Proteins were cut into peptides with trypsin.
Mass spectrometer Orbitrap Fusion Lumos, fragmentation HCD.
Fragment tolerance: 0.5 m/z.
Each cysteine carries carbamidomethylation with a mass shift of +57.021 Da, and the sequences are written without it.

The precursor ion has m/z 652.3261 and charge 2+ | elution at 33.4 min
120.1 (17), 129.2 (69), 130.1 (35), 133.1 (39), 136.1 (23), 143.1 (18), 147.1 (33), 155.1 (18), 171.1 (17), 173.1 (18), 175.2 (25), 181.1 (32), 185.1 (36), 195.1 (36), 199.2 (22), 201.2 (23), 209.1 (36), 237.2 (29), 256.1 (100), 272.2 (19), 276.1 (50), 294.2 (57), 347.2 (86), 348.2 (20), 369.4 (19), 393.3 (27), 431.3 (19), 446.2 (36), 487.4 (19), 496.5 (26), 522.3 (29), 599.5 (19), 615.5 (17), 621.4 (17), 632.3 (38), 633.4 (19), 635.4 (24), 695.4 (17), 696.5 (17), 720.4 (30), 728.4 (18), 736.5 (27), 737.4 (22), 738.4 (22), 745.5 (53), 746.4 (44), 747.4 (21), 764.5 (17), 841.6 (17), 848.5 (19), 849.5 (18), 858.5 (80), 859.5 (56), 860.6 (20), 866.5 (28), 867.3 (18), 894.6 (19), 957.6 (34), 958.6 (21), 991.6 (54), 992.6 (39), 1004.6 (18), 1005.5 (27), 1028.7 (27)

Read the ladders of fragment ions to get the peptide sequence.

Charge 2+ and m/z 652.3261 put the neutral mass of the precursor at 1302.638 Da.

y ions: C-terminus first, starting mass water plus a proton (19.018):
y1 147.1: +128.1 = K/Q
y2 294.2: +147.1 = F
y3 431.3: +137.1 = H
y5 632.3: +201.0 = perhaps N + S (order unknown)
y6 745.5: +113.2 = L/I
y7 858.5: +113.0 = L/I
y8 957.6: +99.1 = V
y9 1028.7: +71.1 = A
Gap between the last y ion and the whole peptide (MH+): 274.9 = perhaps C(+57.02) + D, or F + K/Q, or K/Q + M(+15.99) (order unknown)

b ions read from the N-terminal end; the starting point is a proton (1.007):
b2 276.1: +275.1 = perhaps C(+57.02) + D, or F + K/Q, or K/Q + M(+15.99) (order unknown)
b3 347.2: +71.1 = A
b4 446.2: +99.0 = V

Combined: [275.1]AVLL[201.0]HF(K/Q). These steps give only the mass of each gap. L is written for L/I.

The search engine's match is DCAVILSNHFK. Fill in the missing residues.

DC(cam) weighs 275.058, for the gap of 275.1.
SN weighs 201.075, for the gap of 201.0.
Its calculated mass is 1302.639 Da, and the precursor gives 1302.638.

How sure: 99%
What each peak is:
| m/z | ion |
|---|---|
| 147.1 | y1 |
| 294.2 | y2 |
| 431.3 | y3 |
| 632.3 | y5 |
| 745.5 | y6 |
| 858.5 | y7 |
| 957.6 | y8 |
| 1028.7 | y9 |
| 276.1 | b2 |
| 347.2 | b3 |
| 446.2 | b4 |
| 129.2 | y1-H2O |
| 728.4 | y6-NH3 |
| 120.1 | imm F |
| 633.4 | y5 13C |
| 859.5 | y7 13C |
| 958.6 | y8 13C |